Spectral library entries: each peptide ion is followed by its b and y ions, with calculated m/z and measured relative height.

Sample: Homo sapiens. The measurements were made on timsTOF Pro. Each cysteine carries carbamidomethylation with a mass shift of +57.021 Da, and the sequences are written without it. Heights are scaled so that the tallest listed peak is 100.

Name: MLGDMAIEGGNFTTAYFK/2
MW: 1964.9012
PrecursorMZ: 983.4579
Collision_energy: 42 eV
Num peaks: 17
245.13 45 b2
294.18 32 y2
417.18 18 b4
457.24 68 y3
528.28 45 y4
548.22 36 b5
619.26 58 b6
629.33 50 y5
730.38 26 y6
732.34 70 b7
861.38 87 b8
918.41 100 b9
975.43 34 b10
1048.51 47 y9
1105.53 76 y10
1234.57 48 y11
1347.66 50 y12

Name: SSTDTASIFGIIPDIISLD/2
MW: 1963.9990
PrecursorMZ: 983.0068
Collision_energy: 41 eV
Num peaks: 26
247.13 7 y2
276.12 11 b3
334.16 12 y3
391.15 12 b4
447.24 25 y4
492.19 14 b5
560.33 8 y5
563.23 22 b6
650.26 23 b7
675.36 7 y6
763.35 10 b8
772.41 100 y7
885.49 98 y8
910.42 32 b9
967.44 11 b10
998.58 9 y9
1055.60 12 y10
1080.52 35 b11
1193.60 27 b12
1202.67 20 y11
1290.66 10 b13
1315.75 11 y12
1405.68 3 b14
1473.82 6 y14
1518.77 3 b15
1631.85 5 b16

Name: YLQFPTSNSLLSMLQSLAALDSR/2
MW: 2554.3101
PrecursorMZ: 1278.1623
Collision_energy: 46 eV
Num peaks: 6
262.15 100 y2
552.28 89 b4
561.30 86 y5
960.51 77 y9
1073.59 29 y10
1595.81 81 b14